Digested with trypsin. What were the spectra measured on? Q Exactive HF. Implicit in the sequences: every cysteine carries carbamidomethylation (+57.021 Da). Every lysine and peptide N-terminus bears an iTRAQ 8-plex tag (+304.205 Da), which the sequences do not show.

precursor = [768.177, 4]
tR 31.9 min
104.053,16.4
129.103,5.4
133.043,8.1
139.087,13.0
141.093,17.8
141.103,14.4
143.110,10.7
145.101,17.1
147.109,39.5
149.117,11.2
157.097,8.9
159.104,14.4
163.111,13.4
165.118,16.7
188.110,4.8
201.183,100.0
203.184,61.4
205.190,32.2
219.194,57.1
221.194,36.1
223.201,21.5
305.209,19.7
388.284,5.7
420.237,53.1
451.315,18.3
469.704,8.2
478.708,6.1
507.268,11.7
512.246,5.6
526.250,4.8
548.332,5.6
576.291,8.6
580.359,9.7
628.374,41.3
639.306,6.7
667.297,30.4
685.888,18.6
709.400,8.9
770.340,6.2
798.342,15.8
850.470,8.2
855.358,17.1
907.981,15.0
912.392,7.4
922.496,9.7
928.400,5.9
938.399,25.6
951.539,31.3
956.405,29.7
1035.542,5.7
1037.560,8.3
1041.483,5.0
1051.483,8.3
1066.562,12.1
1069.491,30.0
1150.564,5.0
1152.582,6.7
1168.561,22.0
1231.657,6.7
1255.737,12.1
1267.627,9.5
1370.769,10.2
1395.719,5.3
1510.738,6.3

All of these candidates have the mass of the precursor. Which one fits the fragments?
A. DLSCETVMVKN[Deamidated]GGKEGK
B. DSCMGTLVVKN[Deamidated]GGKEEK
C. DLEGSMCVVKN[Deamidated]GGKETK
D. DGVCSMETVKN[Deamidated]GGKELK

Answer: B (DSCMGTLVVKN[Deamidated]GGKEEK). Tally of matched b and y ions: 2 for A, 18 for B, 2 for C and 2 for D.

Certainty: 99%
Peak identities: 420.237 [b1]; 628.374 [y6++]; 667.297 [b3]; 1069.491 [b7]; 956.405 [b6]; 938.399 [b6-H2O]; 1168.561 [b8]; 305.209 [cleaved tag]; 685.888 [y7++]; 451.315 [y1]; 855.358 [b5]; 104.053 [immonium M]; 798.342 [b4]; 907.981 [b11++]; 1255.737 [y6]; 507.268 [b2]; 1370.769 [y7]; 580.359 [y2]; 1267.627 [b9]; 709.400 [y3]; 1051.483 [b7-H2O]; 850.470 [b10++]; 133.043 [immonium C(cam)]; 639.306 [a3]; 770.340 [a4]